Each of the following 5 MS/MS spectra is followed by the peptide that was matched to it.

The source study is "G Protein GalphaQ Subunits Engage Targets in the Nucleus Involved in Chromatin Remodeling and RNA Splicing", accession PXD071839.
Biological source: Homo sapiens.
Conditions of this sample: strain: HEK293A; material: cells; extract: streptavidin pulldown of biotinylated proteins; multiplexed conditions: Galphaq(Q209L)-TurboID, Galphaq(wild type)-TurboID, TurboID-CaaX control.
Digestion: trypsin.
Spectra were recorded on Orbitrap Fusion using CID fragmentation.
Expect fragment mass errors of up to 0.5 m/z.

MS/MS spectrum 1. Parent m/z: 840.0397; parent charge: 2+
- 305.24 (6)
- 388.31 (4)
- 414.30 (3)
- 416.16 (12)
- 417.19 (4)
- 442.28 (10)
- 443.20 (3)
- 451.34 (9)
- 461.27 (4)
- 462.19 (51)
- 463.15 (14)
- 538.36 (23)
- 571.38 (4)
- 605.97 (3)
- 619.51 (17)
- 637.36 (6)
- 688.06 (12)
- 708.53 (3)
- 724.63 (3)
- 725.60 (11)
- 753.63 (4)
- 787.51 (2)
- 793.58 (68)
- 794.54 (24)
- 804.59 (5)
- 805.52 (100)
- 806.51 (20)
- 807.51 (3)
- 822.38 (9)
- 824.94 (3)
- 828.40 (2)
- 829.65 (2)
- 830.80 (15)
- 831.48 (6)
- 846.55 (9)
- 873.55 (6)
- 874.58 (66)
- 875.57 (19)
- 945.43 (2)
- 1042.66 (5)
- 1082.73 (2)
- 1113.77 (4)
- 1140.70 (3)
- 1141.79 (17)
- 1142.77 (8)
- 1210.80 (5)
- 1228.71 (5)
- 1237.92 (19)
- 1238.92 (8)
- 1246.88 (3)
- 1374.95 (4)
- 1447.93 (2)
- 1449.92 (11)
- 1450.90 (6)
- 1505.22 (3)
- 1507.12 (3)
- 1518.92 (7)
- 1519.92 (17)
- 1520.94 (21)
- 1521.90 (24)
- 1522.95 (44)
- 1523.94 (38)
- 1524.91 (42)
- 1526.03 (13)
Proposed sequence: (tmtpro)-HK(tmtpro)PAVSK(tmtpro)
Probability correct: 99%
Monoisotopic mass: 1678.0712 Da
Error: -3.8 ppm
From protein: Synaptotagmin-like protein 4 (SYTL4, Q96C24)
Residues: 142-148
Identified fragments:
- 305.24 (6) "unknown"
- 388.31 (4) "unknown"
- 414.30 (3) "a1"
- 416.16 (12) "unknown"
- 417.19 (4) "unknown"
- 442.28 (10) "b1"
- 443.20 (3) "b1 isotope"
- 451.34 (9) "y1"
- 461.27 (4) "unknown"
- 462.19 (51) "unknown"
- 463.15 (14) "unknown"
- 538.36 (23) "y2"
- 571.38 (4) "b5++"
- 605.97 (3) "unknown"
- 619.51 (17) "y6++ or y3-H2O"
- 637.36 (6) "y3"
- 688.06 (12) "unknown"
- 708.53 (3) "y4"
- 724.63 (3) "unknown"
- 725.60 (11) "unknown"
- 753.63 (4) "unknown"
- 787.51 (2) "y5-H2O"
- 793.58 (68) "unknown"
- 794.54 (24) "unknown"
- 804.59 (5) "unknown"
- 805.52 (100) "y5"
- 806.51 (20) "y5 isotope"
- 807.51 (3) "unknown"
- 822.38 (9) "unknown"
- 824.94 (3) "unknown"
- 828.40 (2) "unknown"
- 829.65 (2) "unknown"
- 830.80 (15) "parent-H2O++"
- 831.48 (6) "unknown"
- 846.55 (9) "a2"
- 873.55 (6) "unknown"
- 874.58 (66) "b2"
- 875.57 (19) "b2 isotope"
- 945.43 (2) "unknown"
- 1042.66 (5) "b4"
- 1082.73 (2) "unknown"
- 1113.77 (4) "a5"
- 1140.70 (3) "unknown"
- 1141.79 (17) "b5"
- 1142.77 (8) "b5 isotope"
- 1210.80 (5) "b6-H2O"
- 1228.71 (5) "b6"
- 1237.92 (19) "y6"
- 1238.92 (8) "y6 isotope"
- 1246.88 (3) "unknown"
- 1374.95 (4) "unknown"
- 1447.93 (2) "unknown"
- 1449.92 (11) "unknown"
- 1450.90 (6) "unknown"
- 1505.22 (3) "unknown"
- 1507.12 (3) "unknown"
- 1518.92 (7) "unknown"
- 1519.92 (17) "unknown"
- 1520.94 (21) "unknown"
- 1521.90 (24) "unknown"
- 1522.95 (44) "unknown"
- 1523.94 (38) "unknown"
- 1524.91 (42) "unknown"
- 1526.03 (13) "unknown"

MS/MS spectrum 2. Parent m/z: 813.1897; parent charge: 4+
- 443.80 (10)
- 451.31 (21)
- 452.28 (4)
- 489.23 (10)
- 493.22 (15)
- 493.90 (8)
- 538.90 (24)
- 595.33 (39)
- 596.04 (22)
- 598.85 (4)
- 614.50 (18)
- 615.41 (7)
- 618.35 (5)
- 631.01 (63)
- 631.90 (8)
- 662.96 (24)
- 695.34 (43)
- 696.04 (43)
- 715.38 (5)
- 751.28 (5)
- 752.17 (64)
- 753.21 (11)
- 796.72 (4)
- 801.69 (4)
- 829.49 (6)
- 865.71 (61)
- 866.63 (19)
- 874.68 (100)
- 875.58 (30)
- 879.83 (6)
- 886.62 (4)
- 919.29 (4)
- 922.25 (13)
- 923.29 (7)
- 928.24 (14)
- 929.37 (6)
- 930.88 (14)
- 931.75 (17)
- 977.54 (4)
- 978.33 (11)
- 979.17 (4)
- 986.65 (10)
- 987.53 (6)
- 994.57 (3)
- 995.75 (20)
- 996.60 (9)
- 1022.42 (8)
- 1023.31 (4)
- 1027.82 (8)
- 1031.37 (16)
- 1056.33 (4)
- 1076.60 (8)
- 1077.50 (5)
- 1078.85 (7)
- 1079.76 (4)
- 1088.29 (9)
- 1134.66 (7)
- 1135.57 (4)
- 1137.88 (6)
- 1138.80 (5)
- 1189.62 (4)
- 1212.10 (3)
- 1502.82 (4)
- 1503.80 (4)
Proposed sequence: (tmtpro)-EALAQC(cam)VLAEIPQQVVGYFNTYK(tmtpro)
Probability correct: 99%
Monoisotopic mass: 3248.7401 Da
Error: -3.2 ppm
From protein: Copine-3 (CPNE3, O75131)
Residues: 501-523
Identified fragments:
- 443.80 (10) "unknown"
- 451.31 (21) "y1"
- 452.28 (4) "y1 isotope"
- 489.23 (10) "b6++ or y5++"
- 493.22 (15) "unknown"
- 493.90 (8) "unknown"
- 538.90 (24) "b7++"
- 595.33 (39) "b8++"
- 596.04 (22) "unknown"
- 598.85 (4) "y7++"
- 614.50 (18) "y2"
- 615.41 (7) "y2 isotope"
- 618.35 (5) "b3"
- 631.01 (63) "b9++"
- 631.90 (8) "unknown"
- 662.96 (24) "unknown"
- 695.34 (43) "b10++"
- 696.04 (43) "unknown"
- 715.38 (5) "y3"
- 751.28 (5) "unknown"
- 752.17 (64) "b11++"
- 753.21 (11) "unknown"
- 796.72 (4) "unknown"
- 801.69 (4) "unknown"
- 829.49 (6) "y4"
- 865.71 (61) "y12-H2O++"
- 866.63 (19) "unknown"
- 874.68 (100) "y12++"
- 875.58 (30) "unknown"
- 879.83 (6) "unknown"
- 886.62 (4) "unknown"
- 919.29 (4) "unknown"
- 922.25 (13) "y13-H2O++"
- 923.29 (7) "unknown"
- 928.24 (14) "unknown"
- 929.37 (6) "unknown"
- 930.88 (14) "y13++"
- 931.75 (17) "unknown"
- 977.54 (4) "b6"
- 978.33 (11) "b15++"
- 979.17 (4) "unknown"
- 986.65 (10) "y14-H2O++"
- 987.53 (6) "unknown"
- 994.57 (3) "unknown"
- 995.75 (20) "y14++"
- 996.60 (9) "unknown"
- 1022.42 (8) "unknown"
- 1023.31 (4) "unknown"
- 1027.82 (8) "b16++"
- 1031.37 (16) "y15++"
- 1056.33 (4) "b17++"
- 1076.60 (8) "b7"
- 1077.50 (5) "b7 isotope"
- 1078.85 (7) "unknown"
- 1079.76 (4) "unknown"
- 1088.29 (9) "unknown"
- 1134.66 (7) "unknown"
- 1135.57 (4) "unknown"
- 1137.88 (6) "unknown"
- 1138.80 (5) "unknown"
- 1189.62 (4) "b8"
- 1212.10 (3) "unknown"
- 1502.82 (4) "b11"
- 1503.80 (4) "b11 isotope"

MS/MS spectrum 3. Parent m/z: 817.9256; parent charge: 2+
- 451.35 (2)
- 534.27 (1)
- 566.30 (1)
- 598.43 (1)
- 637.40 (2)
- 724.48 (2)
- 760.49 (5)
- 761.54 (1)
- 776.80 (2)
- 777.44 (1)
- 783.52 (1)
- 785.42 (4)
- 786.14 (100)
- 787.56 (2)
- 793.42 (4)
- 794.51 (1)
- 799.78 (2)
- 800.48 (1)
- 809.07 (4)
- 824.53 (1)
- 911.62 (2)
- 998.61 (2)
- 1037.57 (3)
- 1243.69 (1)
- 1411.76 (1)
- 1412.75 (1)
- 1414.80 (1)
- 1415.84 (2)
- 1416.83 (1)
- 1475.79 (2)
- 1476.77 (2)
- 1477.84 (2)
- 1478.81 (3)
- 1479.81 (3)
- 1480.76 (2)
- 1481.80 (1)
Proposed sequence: (tmtpro)-SSSASSPEM(ox)K(tmtpro)
Probability correct: 90%
Monoisotopic mass: 1633.8478 Da
Error: -6.8 ppm
From protein: Serine/arginine repetitive matrix protein 2 (SRRM2, Q9UQ35)
Residues: 1419-1428
Identified fragments:
- 451.35 (2) "unknown"
- 534.27 (1) "unknown"
- 566.30 (1) "unknown"
- 598.43 (1) "y2"
- 637.40 (2) "unknown"
- 724.48 (2) "b5"
- 760.49 (5) "unknown"
- 761.54 (1) "unknown"
- 776.80 (2) "unknown"
- 777.44 (1) "unknown"
- 783.52 (1) "unknown"
- 785.42 (4) "unknown"
- 786.14 (100) "unknown"
- 787.56 (2) "unknown"
- 793.42 (4) "b6-H2O"
- 794.51 (1) "b6-H2O isotope"
- 799.78 (2) "unknown"
- 800.48 (1) "unknown"
- 809.07 (4) "parent-H2O++"
- 824.53 (1) "y4"
- 911.62 (2) "unknown"
- 998.61 (2) "unknown"
- 1037.57 (3) "b8"
- 1243.69 (1) "unknown"
- 1411.76 (1) "unknown"
- 1412.75 (1) "unknown"
- 1414.80 (1) "unknown"
- 1415.84 (2) "unknown"
- 1416.83 (1) "unknown"
- 1475.79 (2) "unknown"
- 1476.77 (2) "unknown"
- 1477.84 (2) "unknown"
- 1478.81 (3) "unknown"
- 1479.81 (3) "unknown"
- 1480.76 (2) "unknown"
- 1481.80 (1) "unknown"

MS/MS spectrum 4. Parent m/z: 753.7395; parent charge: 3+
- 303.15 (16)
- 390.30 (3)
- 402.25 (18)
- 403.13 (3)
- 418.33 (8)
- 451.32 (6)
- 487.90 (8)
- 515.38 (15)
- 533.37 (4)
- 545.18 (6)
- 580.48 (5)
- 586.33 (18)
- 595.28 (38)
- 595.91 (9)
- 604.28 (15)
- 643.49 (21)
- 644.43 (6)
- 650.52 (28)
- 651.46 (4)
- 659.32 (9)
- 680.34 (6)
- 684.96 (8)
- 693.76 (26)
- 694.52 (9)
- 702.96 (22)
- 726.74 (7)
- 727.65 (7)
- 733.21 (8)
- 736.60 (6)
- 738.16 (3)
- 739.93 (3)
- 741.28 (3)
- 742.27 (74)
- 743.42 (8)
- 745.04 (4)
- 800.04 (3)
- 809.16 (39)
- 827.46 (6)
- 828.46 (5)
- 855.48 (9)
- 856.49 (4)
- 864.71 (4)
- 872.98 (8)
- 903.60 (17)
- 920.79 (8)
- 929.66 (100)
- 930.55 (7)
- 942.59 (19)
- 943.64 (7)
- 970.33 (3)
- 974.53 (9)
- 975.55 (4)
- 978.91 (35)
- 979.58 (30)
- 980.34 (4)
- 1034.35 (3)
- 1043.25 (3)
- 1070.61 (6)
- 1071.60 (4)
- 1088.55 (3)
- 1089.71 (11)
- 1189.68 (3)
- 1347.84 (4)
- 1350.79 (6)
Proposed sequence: (tmtpro)-EVFFM(ox)NTQSIVQLVQR
Probability correct: 99%
Monoisotopic mass: 2258.2054 Da
Error: -3.9 ppm
From protein: Acetyl-CoA carboxylase 1 (ACACA, Q13085)
Residues: 959-974
Identified fragments:
- 303.15 (16) "y2"
- 390.30 (3) "unknown"
- 402.25 (18) "y3"
- 403.13 (3) "y3 isotope"
- 418.33 (8) "unknown"
- 451.32 (6) "unknown"
- 487.90 (8) "unknown"
- 515.38 (15) "y4"
- 533.37 (4) "b2"
- 545.18 (6) "unknown"
- 580.48 (5) "unknown"
- 586.33 (18) "y10++"
- 595.28 (38) "b7++"
- 595.91 (9) "unknown"
- 604.28 (15) "unknown"
- 643.49 (21) "y5 or y11++"
- 644.43 (6) "unknown"
- 650.52 (28) "b8-H2O++"
- 651.46 (4) "unknown"
- 659.32 (9) "b8++"
- 680.34 (6) "b3"
- 684.96 (8) "unknown"
- 693.76 (26) "b9-H2O++"
- 694.52 (9) "unknown"
- 702.96 (22) "b9++"
- 726.74 (7) "unknown"
- 727.65 (7) "unknown"
- 733.21 (8) "unknown"
- 736.60 (6) "unknown"
- 738.16 (3) "unknown"
- 739.93 (3) "unknown"
- 741.28 (3) "unknown"
- 742.27 (74) "y6"
- 743.42 (8) "y6 isotope"
- 745.04 (4) "unknown"
- 800.04 (3) "b11-H2O++"
- 809.16 (39) "b11++"
- 827.46 (6) "b4"
- 828.46 (5) "unknown"
- 855.48 (9) "y7"
- 856.49 (4) "y7 isotope"
- 864.71 (4) "unknown"
- 872.98 (8) "b12++"
- 903.60 (17) "unknown"
- 920.79 (8) "unknown"
- 929.66 (100) "b13++"
- 930.55 (7) "unknown"
- 942.59 (19) "y8"
- 943.64 (7) "y8 isotope"
- 970.33 (3) "unknown"
- 974.53 (9) "b5"
- 975.55 (4) "b5 isotope"
- 978.91 (35) "b14++"
- 979.58 (30) "unknown"
- 980.34 (4) "unknown"
- 1034.35 (3) "unknown"
- 1043.25 (3) "b15++"
- 1070.61 (6) "y9"
- 1071.60 (4) "unknown"
- 1088.55 (3) "b6"
- 1089.71 (11) "unknown"
- 1189.68 (3) "b7"
- 1347.84 (4) "unknown"
- 1350.79 (6) "unknown"

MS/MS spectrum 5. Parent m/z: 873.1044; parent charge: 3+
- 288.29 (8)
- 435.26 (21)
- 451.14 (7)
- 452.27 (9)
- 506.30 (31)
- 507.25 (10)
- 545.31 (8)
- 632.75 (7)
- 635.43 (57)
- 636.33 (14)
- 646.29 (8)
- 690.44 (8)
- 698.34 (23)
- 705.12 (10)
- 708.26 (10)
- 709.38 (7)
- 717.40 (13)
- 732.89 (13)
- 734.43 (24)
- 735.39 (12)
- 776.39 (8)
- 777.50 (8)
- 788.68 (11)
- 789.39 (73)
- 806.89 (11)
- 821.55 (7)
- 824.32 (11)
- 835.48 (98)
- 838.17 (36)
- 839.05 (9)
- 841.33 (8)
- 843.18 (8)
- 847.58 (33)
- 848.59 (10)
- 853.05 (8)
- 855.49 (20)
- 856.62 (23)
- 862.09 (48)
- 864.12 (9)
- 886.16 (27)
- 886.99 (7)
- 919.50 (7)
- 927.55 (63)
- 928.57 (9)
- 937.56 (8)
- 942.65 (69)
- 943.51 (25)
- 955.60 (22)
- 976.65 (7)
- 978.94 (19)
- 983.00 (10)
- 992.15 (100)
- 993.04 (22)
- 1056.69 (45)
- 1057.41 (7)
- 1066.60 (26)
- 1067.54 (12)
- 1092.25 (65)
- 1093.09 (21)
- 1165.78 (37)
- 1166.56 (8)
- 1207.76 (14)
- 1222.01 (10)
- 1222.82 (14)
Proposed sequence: (tmtpro)-FLGSDLESEDDEELVEAFLR
Probability correct: 99%
Monoisotopic mass: 2616.2767 Da
Error: +5.6 ppm
From protein: Coiled-coil domain-containing protein 8 (CCDC8, Q9H0W5)
Residues: 139-158
Identified fragments:
- 288.29 (8) "y2"
- 435.26 (21) "y3"
- 451.14 (7) "unknown"
- 452.27 (9) "b1"
- 506.30 (31) "y4"
- 507.25 (10) "y4 isotope"
- 545.31 (8) "unknown"
- 632.75 (7) "unknown"
- 635.43 (57) "y5"
- 636.33 (14) "y5 isotope"
- 646.29 (8) "unknown"
- 690.44 (8) "b10-H2O++"
- 698.34 (23) "unknown"
- 705.12 (10) "unknown"
- 708.26 (10) "unknown"
- 709.38 (7) "unknown"
- 717.40 (13) "y6-NH3"
- 732.89 (13) "y12++"
- 734.43 (24) "y6"
- 735.39 (12) "y6 isotope"
- 776.39 (8) "y13++"
- 777.50 (8) "unknown"
- 788.68 (11) "unknown"
- 789.39 (73) "unknown"
- 806.89 (11) "unknown"
- 821.55 (7) "b12++"
- 824.32 (11) "b5"
- 835.48 (98) "unknown"
- 838.17 (36) "unknown"
- 839.05 (9) "unknown"
- 841.33 (8) "y14++"
- 843.18 (8) "unknown"
- 847.58 (33) "y7"
- 848.59 (10) "y7 isotope"
- 853.05 (8) "unknown"
- 855.49 (20) "unknown"
- 856.62 (23) "unknown"
- 862.09 (48) "unknown"
- 864.12 (9) "unknown"
- 886.16 (27) "b13++"
- 886.99 (7) "unknown"
- 919.50 (7) "b6-H2O"
- 927.55 (63) "unknown"
- 928.57 (9) "unknown"
- 937.56 (8) "b6"
- 942.65 (69) "b14++"
- 943.51 (25) "unknown"
- 955.60 (22) "unknown"
- 976.65 (7) "y8"
- 978.94 (19) "unknown"
- 983.00 (10) "b15-H2O++"
- 992.15 (100) "b15++"
- 993.04 (22) "unknown"
- 1056.69 (45) "b16++"
- 1057.41 (7) "unknown"
- 1066.60 (26) "b7"
- 1067.54 (12) "b7 isotope"
- 1092.25 (65) "b17++"
- 1093.09 (21) "unknown"
- 1165.78 (37) "b18++"
- 1166.56 (8) "unknown"
- 1207.76 (14) "unknown"
- 1222.01 (10) "b19++"
- 1222.82 (14) "unknown"